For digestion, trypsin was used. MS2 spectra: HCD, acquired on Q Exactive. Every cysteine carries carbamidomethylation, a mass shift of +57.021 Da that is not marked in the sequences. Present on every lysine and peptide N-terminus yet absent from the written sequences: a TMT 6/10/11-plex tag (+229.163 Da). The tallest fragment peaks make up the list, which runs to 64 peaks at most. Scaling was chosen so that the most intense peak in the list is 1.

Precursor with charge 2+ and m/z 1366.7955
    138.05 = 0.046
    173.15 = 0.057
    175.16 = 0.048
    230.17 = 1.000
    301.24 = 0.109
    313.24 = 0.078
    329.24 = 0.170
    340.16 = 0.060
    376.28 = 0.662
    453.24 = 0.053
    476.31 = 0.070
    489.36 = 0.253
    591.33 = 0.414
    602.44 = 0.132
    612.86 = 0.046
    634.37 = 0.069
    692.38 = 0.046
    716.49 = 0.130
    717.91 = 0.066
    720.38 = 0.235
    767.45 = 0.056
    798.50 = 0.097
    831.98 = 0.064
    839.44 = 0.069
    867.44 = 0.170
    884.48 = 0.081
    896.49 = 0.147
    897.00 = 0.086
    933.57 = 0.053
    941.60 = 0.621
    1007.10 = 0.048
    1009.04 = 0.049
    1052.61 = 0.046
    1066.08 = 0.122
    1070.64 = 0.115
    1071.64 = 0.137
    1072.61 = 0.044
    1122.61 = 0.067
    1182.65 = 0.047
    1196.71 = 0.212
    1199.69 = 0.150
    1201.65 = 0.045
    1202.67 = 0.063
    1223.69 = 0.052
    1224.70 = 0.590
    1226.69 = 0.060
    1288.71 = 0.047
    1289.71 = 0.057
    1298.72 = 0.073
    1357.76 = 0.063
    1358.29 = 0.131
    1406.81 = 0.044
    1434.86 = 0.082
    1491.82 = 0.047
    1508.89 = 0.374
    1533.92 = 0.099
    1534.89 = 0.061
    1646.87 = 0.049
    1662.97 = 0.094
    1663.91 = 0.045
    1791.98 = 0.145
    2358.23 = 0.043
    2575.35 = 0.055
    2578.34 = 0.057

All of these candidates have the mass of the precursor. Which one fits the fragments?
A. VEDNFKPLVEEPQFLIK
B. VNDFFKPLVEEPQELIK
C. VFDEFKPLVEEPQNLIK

Option C: VFDEFKPLVEEPQNLIK.

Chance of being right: 99%
Peak labels: 230.17 [intact tag], 301.24 [a(1)], 329.24 [b(1)], 340.16 [int PQN], 376.28 [y(1)], 453.24 [int PQNL], 476.31 [b(2)], 489.36 [y(2)], 591.33 [b(3)], 602.44 [y(3)], 634.37 [int EFK], 716.49 [y(4)], 717.91 [b(8)^2+], 720.38 [b(4)], 767.45 [b(9)^2+], 831.98 [b(10)^2+], 867.44 [b(5)], 896.49 [b(11)^2+], 933.57 [y(12)^2+], 941.60 [y(6)], 1007.10 [y(13)^2+], 1009.04 [b(13)^2+], 1066.08 [b(14)^2+], 1070.64 [y(7)], 1071.64 [y(14)^2+], 1122.61 [b(15)^2+], 1182.65 [y(8)-NH3], 1196.71 [a(6)], 1199.69 [y(8)], 1202.67 [y(16)^2+], 1224.70 [b(6)], 1358.29 [parent-NH3^2+], 1434.86 [b(8)], 1508.89 [y(11)], 1533.92 [b(9)], 1662.97 [b(10)], 1791.98 [b(11)]